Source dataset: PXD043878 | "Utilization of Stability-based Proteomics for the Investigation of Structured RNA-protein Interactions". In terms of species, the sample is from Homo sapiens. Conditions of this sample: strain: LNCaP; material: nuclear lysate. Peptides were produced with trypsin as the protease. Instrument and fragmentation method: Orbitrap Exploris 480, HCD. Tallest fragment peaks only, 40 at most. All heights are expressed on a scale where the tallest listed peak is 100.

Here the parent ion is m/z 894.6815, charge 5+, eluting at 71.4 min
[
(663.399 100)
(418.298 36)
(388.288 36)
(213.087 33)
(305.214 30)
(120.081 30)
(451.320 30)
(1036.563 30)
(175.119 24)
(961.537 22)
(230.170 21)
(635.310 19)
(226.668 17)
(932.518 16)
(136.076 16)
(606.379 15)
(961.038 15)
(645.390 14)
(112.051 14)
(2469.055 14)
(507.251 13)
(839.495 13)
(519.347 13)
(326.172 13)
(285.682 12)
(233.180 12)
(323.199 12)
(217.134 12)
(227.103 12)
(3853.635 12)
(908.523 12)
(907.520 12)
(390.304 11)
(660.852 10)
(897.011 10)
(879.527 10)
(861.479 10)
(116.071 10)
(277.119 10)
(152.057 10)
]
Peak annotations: immonium F at 120.081 | immonium Y at 136.076 | y(1) at 175.119 | internal-PD at 213.087 | internal-EP at 227.103 | internal-FE at 277.119 | intact tag at 305.214 | internal-PDL at 326.172 | a(1) at 390.304 | b(1) at 418.298 | y(5) at 507.251 | b(2) at 519.347 | b(3) at 606.379 | y(6) at 635.310 | b(4)-H2O at 645.390 | b(4) at 663.399 | y(13)(2+) at 839.495 | y(8) at 861.479 | a(6) at 879.527 | y(14)(2+) at 897.011 | b(6) at 907.520 | b(6)+i at 908.523 | y(9) at 932.518 | y(15)(2+) at 961.038 | y(15)(2+)+i at 961.537 | b(7) at 1036.563
Ranking:
1. [TMTpro]-ITSGPFEPDLYK[TMTpro]SEM[Oxidation]EVQDAELK[TMTpro]ALLQSSASR with an M+1 precursor: 0.90
Modifications: a TMTpro tag on the N-terminus, a TMTpro tag on K12, oxidation on M15 and a TMTpro tag on K23 | Theoretical neutral mass: 4467.3665 Da | From protein: Proliferation-associated protein 2G4 (PA2G4, Q9UQ80) | Precursor neutral mass: 4468.371 Da (M+1 peak)